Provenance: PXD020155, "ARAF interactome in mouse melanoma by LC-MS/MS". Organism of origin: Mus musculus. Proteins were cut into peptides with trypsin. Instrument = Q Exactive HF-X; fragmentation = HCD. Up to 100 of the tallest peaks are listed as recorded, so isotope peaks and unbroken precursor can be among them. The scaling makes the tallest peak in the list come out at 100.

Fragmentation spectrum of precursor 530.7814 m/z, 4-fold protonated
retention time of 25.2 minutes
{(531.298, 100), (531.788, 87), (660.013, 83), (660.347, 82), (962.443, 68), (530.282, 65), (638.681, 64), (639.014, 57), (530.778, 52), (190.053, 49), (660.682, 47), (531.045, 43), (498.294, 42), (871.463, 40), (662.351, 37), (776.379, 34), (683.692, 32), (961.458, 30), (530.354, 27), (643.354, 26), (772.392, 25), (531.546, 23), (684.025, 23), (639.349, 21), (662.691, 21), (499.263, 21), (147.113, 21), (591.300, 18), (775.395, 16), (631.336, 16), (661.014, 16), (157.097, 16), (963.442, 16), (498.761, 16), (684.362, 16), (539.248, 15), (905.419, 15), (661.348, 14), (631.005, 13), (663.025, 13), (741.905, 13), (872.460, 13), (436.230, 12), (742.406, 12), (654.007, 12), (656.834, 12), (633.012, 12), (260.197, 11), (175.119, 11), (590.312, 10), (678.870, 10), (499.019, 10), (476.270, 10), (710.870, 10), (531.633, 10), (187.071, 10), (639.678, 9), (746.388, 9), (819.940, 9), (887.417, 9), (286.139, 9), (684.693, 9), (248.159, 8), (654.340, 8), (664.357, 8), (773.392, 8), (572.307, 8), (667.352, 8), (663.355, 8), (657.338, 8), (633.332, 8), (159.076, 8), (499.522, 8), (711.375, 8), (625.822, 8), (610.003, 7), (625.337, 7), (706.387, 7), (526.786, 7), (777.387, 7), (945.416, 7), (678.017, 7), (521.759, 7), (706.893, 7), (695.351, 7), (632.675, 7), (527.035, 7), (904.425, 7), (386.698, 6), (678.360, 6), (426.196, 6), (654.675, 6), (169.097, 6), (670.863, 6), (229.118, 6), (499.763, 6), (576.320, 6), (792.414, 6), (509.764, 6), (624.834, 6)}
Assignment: AASTARHLYLRGGAGVGSM[+15.9949]TK 99%
PTMs: oxidation on M19 | Molecular formula: C89H150N30O28S | Matched intensity: 27% | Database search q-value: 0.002 | Organism: Mus musculus | Measured neutral mass: 2119.096 Da
Peak labels:
147.113 y1
248.159 y2
509.764 y11-H2O²⁺
530.778 p⁴⁺
539.248 y5
624.834 y13-CH4SO²⁺
625.337 y13-CH4SO²⁺ 13C
631.005 y18³⁺
631.336 y7-CH4SO
656.834 y13²⁺
657.338 y13²⁺ 13C
660.013 y19³⁺
660.347 y19³⁺ 13C
660.682 y19³⁺ 13C2
661.014 y19³⁺ 13C3
683.692 y20³⁺
684.025 y20³⁺ 13C
684.362 y20³⁺ 13C2
684.693 y20³⁺ 13C3
695.351 b7
741.905 b15²⁺
742.406 b15²⁺ 13C
819.940 b17²⁺
Apparently also in the isolation window: VGENADSQIK, charge 2, m/z 530.77; its peaks: b2 157.097, y2 260.197, b3 286.139, y5 590.312, y6 661.348, y7 775.395, y9 961.458